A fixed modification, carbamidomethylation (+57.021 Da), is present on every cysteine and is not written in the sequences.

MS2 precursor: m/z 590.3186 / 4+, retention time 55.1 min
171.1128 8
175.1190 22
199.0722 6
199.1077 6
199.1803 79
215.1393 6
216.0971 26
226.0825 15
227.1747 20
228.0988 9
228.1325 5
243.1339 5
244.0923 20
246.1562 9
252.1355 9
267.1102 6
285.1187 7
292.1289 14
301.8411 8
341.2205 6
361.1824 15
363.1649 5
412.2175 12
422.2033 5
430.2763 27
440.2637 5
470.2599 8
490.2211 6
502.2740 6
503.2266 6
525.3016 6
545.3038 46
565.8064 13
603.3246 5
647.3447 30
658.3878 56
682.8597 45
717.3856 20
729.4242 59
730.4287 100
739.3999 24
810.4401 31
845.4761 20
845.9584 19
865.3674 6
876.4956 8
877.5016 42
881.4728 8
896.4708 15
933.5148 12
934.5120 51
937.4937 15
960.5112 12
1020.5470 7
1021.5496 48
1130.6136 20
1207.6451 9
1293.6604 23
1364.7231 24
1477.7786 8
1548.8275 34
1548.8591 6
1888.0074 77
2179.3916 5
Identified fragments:
m/z 175.1190: y1 +R
m/z 361.1824: y3 +GE
m/z 490.2211: y4 +E
m/z 717.3856: y6 +KV
m/z 845.4761: y7 +K
m/z 960.5112: y8 +D
m/z 1130.6136: y10 +GL
m/z 565.8064: y10++
m/z 1293.6604: y11 +Y
m/z 647.3447: y11++
m/z 1364.7231: y12 +A
m/z 682.8597: y12++
m/z 1477.7786: y13 +I
m/z 1548.8275: y14 +A
m/z 845.9584: y16++ +AA
m/z 896.4708: y17++ +T
m/z 227.1747: b2 +II
m/z 341.2205: b3 +N
m/z 470.2599: b4 +E
m/z 739.3999: b7 +PTA
m/z 810.4401: b8 +A
m/z 881.4728: b9 +A
m/z 876.4956: b17-H2O++
m/z 199.1803: a2
m/z 292.1289: int(AYG)
m/z 412.2175: int(PTAAA)
m/z 525.3016: int(PTAAAI)
Ranked matches:
1. IINEPTAAAIAYGLDKKVEGER (0.90)
Mods: none; Elemental formula: C104H172N28O34; Monoisotopic mass: 2357.2591 Da; Error: -5.8 ppm; Share of listed intensity explained: 42%; Cleavages seen: 17 of 21; Source protein: Heat shock protein 70 (SMACR_08900, A0A8S8ZGZ7); Organism: Sordaria macrospora; Measured neutral mass: 2357.245 Da; Order taken from the database: G13-L14, K17-V18, G20-E21
Probable second peptide in the scan: GTSGFALDALAR [z=2] - y2 246.1562, y4 430.2763, y5 545.3038, y6 658.3878, y7 729.4242, y9 933.5148, y10 1020.5470

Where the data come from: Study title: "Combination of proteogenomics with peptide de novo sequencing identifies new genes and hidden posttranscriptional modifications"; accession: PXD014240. Material from Sordaria macrospora was analysed. Conditions of this sample: strain: R19027 (wild type); genotype: wild type; genome: PRJNA391581; material: mycelium; time: 7 days; medium: BMM liquid medium; method: trypsin digestion, pH 8. Digestion of the proteins employed trypsin.